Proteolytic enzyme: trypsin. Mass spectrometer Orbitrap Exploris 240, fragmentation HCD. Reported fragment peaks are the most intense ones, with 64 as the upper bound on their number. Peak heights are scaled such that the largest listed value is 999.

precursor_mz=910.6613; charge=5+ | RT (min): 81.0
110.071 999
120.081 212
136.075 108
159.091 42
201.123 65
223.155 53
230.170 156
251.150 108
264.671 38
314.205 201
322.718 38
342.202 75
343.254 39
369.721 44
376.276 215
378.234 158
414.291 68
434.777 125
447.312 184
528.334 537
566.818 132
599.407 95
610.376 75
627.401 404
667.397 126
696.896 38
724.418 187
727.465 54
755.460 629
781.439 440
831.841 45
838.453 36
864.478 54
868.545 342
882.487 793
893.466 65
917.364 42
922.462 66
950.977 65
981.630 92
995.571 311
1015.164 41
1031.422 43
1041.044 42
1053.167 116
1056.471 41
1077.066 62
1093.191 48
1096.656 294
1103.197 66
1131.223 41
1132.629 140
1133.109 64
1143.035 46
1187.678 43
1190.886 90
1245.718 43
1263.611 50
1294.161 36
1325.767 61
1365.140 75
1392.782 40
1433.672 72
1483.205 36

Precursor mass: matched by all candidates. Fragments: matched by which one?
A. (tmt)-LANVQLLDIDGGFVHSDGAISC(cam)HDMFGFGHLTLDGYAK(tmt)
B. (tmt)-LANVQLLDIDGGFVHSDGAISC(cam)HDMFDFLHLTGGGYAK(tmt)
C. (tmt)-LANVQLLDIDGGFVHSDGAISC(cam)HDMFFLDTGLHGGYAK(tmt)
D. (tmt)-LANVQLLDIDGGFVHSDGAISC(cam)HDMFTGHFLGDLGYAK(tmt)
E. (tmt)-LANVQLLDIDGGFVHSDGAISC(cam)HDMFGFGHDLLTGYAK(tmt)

B: (tmt)-LANVQLLDIDGGFVHSDGAISC(cam)HDMFDFLHLTGGGYAK(tmt). Counting the matched b and y ions gives 18 for A, 28 for B, 21 for C, 18 for D and 18 for E.

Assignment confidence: very strong, 99%
Identified fragments:
| m/z | ion |
|---|---|
| 110.071 | imm(H) |
| 882.487 | y7+ |
| 755.460 | b5+ |
| 528.334 | b3+ |
| 781.439 | y6+ |
| 627.401 | b4+ |
| 868.545 | b6+ |
| 995.571 | y8+ |
| 1096.656 | b8+ |
| 376.276 | y1+ |
| 120.081 | imm(F) |
| 724.418 | y5+ |
| 447.312 | y2+ |
| 230.170 | intact tag |
| 1132.629 | y9+ |
| 566.818 | y9++ |
| 667.397 | y4+ |
| 1053.167 | b27+++ |
| 136.075 | imm(Y) |
| 251.150 | int(LH) |
| 599.407 | a4+ |
| 981.630 | b7+ |
| 342.202 | int(LLD) |
| 610.376 | y3+ |
| 414.291 | b2+ |
| 201.123 | int(IS) |
| 893.466 | y14++ |
| 950.977 | y15++ |
| 1133.109 | b20++ |
| 864.478 | y7-H2O+ |
| 727.465 | a5+ |
| 223.155 | int(LH-CO) |
| 1263.611 | y21++ |
| 1143.035 | y18++ |
| 1245.718 | y10+ |
| 1041.044 | b18++ |
| 1392.782 | y11+ |
| 343.254 | b1+ |
| 696.896 | y11++ |